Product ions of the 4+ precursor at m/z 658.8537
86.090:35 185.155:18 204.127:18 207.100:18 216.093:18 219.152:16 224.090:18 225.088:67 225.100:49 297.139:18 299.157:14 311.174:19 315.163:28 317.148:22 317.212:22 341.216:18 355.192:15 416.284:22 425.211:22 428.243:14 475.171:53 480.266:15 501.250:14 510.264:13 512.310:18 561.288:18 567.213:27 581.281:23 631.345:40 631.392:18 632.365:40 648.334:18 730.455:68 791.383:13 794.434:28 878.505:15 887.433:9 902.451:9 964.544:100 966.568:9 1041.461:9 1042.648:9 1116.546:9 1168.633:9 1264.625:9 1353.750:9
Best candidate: VLQAVVDSLQGGLDSSVSFVSQVLGK
Reliability: toss-up
Interpreted peaks: 315.163 internal-VSQ | 317.212 y3 | 341.216 b3 | 416.284 y4 | 730.455 y7 | 794.434 b8-H2O | 964.544 y9

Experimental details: Species: Homo sapiens. Sample details: strain: induced pluripotent stem cell line 606A1, passage 46; material: cell lysate. Digest: trypsin. Source instrument: TripleTOF 5600.